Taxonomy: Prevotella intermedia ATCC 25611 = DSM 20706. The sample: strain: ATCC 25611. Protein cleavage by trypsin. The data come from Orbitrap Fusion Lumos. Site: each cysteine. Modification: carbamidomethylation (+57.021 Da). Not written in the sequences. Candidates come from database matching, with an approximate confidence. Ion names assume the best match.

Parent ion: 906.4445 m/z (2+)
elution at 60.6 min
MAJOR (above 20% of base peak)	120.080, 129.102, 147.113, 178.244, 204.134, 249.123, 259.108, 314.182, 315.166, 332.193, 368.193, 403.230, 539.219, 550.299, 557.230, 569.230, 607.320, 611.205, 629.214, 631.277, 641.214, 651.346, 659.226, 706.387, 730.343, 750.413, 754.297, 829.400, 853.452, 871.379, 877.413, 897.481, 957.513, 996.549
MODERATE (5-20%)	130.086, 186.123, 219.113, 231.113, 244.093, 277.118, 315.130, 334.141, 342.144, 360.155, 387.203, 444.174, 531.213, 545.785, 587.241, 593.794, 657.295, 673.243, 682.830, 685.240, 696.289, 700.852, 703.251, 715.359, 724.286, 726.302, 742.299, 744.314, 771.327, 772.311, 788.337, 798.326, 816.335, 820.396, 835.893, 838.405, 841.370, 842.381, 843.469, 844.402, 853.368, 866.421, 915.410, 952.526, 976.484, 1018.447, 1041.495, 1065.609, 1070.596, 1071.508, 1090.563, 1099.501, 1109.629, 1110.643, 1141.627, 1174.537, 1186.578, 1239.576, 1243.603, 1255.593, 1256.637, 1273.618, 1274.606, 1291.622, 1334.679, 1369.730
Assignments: 120.080 F immonium; 129.102 y1-H2O; 130.086 y1-NH3; 147.113 y1; 186.123 y2-H2O; 204.134 y2; 249.123 a2; 259.108 b2-H2O; 277.118 b2; 314.182 y3-H2O; 315.166 y3-NH3; 332.193 y3; 360.155 b3-H2O; 403.230 y4; 550.299 y5; 651.346 y6; 685.240 b6-H2O; 703.251 b6; 750.413 y7; 788.337 a7; 798.326 b7-H2O; 816.335 b7; 897.481 y8; 915.410 b8; 996.549 y9; 1109.629 y10
Best match: EFTVSDLVFVTFAQGK with an aluminium ion in place of three protons (+23.958 Da); the site is not settled
Estimated confidence: 90%
Precursor neutral mass: 1810.874 Da